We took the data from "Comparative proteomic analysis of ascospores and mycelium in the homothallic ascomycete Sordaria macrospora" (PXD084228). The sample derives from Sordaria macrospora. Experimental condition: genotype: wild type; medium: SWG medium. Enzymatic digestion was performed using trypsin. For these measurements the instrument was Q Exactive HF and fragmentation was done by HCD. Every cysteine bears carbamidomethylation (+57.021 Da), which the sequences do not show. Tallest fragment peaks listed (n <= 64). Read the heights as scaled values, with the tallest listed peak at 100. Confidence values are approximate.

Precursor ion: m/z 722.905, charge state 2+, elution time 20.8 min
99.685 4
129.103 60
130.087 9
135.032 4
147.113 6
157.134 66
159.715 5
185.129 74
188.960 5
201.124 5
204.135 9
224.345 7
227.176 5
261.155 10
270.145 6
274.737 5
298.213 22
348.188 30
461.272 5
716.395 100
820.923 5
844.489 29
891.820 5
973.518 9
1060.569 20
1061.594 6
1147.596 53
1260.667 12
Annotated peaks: y1 147.113; y2 204.135; y3 261.155; y4 348.188; y5 461.272; y8 716.395; y9 844.489; y11 1060.569; y12 1147.596; b2 185.129; b3 298.213; y1-H2O 129.103; y1-NH3 130.087; a2 157.134; int(LS) 201.124; int(LL) 227.176
Suggested sequence: ALLSSEKPSALSGGK, probability 99%
Elemental formula: C62H109N17O22
Calculated mass: 1443.7933 Da
Intensity explained: 87%
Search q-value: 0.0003